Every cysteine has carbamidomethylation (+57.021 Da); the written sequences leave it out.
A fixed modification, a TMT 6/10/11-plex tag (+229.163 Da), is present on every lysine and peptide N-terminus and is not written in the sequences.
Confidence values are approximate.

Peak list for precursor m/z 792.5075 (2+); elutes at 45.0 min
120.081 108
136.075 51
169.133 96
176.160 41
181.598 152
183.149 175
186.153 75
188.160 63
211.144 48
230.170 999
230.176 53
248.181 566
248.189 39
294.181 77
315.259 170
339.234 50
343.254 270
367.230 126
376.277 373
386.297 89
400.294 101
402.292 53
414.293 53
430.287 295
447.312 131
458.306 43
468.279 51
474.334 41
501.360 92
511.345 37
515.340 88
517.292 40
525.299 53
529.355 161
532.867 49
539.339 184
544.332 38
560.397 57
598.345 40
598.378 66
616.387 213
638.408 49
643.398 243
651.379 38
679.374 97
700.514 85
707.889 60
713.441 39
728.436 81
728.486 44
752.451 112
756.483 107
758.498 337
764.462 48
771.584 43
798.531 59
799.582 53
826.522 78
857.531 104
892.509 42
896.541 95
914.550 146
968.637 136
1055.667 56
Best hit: LSVSPLPTLAK, probability 99%
Modified residues: only the fixed ones; Chemical formula: C68[13C]8H132N14[15N]2O19; Calculated mass: 1583.0064 Da; Error: -3.7 ppm; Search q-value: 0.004; From protein: Plexin-B2 (Plxnb2, A6K7K6); Position in protein: 541-551; Taxon: Rattus norvegicus; Observed mass: 1583.000 Da
Ion assignments: tag ion (230.170), a_1 (315.259), b_1 (343.254), y_1 (376.277), a_2 (402.292), b_2 (430.287), y_2 (447.312), a_3 (501.360), b_3-18 (511.345), b_3 (529.355), y_3 (560.397), b_4-18 (598.378), b_4 (616.387), b_5 (713.441), y_5 (758.498), a_6 (798.531), b_6 (826.522), y_7 (968.637), y_8 (1055.667)

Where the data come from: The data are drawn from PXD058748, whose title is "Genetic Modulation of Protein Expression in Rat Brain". Material from Rattus norvegicus was analysed. Conditions of this sample: material: whole brain. The protease here was trypsin. Run on Orbitrap Fusion, fragmented with HCD.